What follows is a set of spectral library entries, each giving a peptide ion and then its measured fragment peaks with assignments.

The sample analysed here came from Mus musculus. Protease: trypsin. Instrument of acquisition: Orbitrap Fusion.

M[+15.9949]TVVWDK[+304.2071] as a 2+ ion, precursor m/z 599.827
865.51, 6
851.50, 22 y4+
766.45, 17
752.43, 56 y3+
580.36, 9
566.35, 54 y2+
451.32, 63 y1+
388.29, 10
348.16, 56 b3+
334.14, 24
330.15, 20 b3-H2O+
320.17, 7 a3+
316.13, 6
305.22, 13 cleaved tag
304.13, 20
302.15, 22
286.16, 6 VW internal
286.12, 9
284.16, 12 b3-CH4SO+
270.15, 11
266.15, 14
252.13, 9
249.09, 100 b2+
240.13, 12
238.12, 8
235.08, 27
233.18, 7
231.08, 19 b2-H2O+
230.17, 12
222.12, 6
221.10, 18 a2+
212.10, 16
205.06, 12
185.09, 11 b2-CH4SO+
171.15, 7
171.11, 6
166.10, 7
159.09, 10 Imm-W
157.10, 13
143.12, 6
Reliability: confident